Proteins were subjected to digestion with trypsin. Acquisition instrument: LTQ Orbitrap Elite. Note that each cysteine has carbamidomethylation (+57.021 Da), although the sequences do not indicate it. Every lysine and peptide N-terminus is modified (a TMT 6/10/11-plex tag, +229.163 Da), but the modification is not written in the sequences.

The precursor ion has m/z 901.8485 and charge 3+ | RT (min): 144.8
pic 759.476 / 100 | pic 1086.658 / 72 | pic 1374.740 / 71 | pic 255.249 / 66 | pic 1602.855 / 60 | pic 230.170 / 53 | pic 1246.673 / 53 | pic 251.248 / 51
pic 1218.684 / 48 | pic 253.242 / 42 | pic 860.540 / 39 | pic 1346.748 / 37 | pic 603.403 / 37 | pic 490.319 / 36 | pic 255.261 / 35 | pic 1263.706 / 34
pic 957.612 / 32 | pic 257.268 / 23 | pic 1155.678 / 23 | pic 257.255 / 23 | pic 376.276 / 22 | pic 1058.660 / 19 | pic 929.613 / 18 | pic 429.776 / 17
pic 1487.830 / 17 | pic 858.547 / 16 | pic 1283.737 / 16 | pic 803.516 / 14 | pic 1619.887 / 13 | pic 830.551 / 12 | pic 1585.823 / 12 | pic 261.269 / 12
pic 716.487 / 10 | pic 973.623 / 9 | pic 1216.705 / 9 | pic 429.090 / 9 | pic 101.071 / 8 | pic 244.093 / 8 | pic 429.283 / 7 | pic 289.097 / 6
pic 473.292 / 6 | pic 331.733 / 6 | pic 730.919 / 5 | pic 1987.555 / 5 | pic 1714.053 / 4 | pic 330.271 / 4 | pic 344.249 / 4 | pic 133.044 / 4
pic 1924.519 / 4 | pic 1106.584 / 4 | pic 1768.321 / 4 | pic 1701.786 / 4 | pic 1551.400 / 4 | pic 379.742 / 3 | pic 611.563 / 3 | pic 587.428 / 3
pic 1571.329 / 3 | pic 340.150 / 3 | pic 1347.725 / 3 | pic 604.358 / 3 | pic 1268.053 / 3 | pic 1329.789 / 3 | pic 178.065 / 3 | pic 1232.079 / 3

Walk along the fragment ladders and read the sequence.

The precursor sits at m/z 901.8485 with charge 3+, so the neutral mass is 2702.524 Da.

y series from the C-terminal end, starting value H2O + H+ (19.018):
y1 376.276: +357.258 = K(+229.16)
y2 490.319: +114.043 = N
y3 603.403: +113.084 = L/I
y4 716.487: +113.084 = L/I
y5 803.516: +87.029 = S
y6 860.540: +57.024 = G
y7 973.623: +113.083 = L/I
y9 1216.705: +243.082 = a gap (could be D + Q, or E + N, or G + W, in either order)
y10 1329.789: +113.084 = L/I
The last y ion falls 1373.74 short of MH+, which corresponds to a stretch of undetermined residues

b ladder as read from the N-terminus, with a proton (1.007) as the base:
b1 587.428: +586.421 = K(+229.16) with the terminal +229.16
b3 759.476: +172.048 = a gap (could be D + G, in either order)
b4 858.547: +99.071 = V
b5 957.612: +99.065 = V
b6 1086.658: +129.046 = E
b8 1374.740: +288.082 = a gap (could be C(+57.02) + Q, in either order)
b9 1487.830: +113.090 = L/I
b10 1602.855: +115.025 = D

From b 1602.855, y 973.623 and the neutral mass: 128.06 = Q

The steps fix K[gap 172.048]VVE[gap 288.082]LDQLGSLLNK, where a mass stands for residues that they leave open. L stands for leucine or isoleucine, which have the same mass.

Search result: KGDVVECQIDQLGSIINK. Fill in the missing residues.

GD weighs 172.048, for the gap of 172.048.
C[Carbamidomethyl]Q weighs 288.089, for the gap of 288.082.
Total: 2702.525 Da calculated, 2702.524 Da from the precursor.

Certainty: firm, 99%
Fragment ions:
101.07	imm. Q
133.04	imm. C(cam)
230.17	tag ion
244.09	DQ internal
289.10	CQ internal
376.28	y1
429.78	b4^2+
473.29	y2-NH3
490.32	y2
587.43	b1
603.40	y3
716.49	y4
759.48	b3
803.52	y5
830.55	a4
858.55	b4
860.54	y6
929.61	a5
957.61	b5
973.62	y7
1058.66	a6
1086.66	b6
1216.71	y9
1329.79	y10
1346.75	a8
1374.74	b8
1487.83	b9
1585.82	b10-NH3
1602.86	b10